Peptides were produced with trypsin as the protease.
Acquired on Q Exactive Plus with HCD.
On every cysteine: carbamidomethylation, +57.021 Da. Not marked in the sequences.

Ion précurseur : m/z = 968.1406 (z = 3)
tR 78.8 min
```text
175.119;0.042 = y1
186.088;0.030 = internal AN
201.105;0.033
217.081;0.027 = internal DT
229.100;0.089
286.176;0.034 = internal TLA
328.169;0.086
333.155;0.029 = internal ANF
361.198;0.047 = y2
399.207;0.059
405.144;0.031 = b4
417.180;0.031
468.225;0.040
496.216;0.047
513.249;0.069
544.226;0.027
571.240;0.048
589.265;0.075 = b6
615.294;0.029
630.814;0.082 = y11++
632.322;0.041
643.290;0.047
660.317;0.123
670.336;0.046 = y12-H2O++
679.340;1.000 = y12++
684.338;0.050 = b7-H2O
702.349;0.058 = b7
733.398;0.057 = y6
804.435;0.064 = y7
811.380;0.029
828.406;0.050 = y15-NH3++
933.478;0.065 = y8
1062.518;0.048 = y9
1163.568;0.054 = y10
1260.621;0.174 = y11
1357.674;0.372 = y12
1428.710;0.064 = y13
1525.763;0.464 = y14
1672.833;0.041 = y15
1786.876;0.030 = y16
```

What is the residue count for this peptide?
27 residues in total.

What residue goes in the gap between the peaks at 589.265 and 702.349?
The residue mass of leucine or isoleucine (L/I) is 113.084, which matches the gap of 113.084.

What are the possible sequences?
1. GMDTLALPM[Oxidation]VANFPAPPTEEASTAIWR: almost certain

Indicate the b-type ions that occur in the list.
b4, b6 and b7.

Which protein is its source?
Soluble lytic murein transglycosylase SdpA (sdpA, A0A0H3C7P1), residues 279 to 305.

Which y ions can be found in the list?
y1, y2, y6, y7, y8, y9, y10, y11, y12, y13, y14, y15 and y16.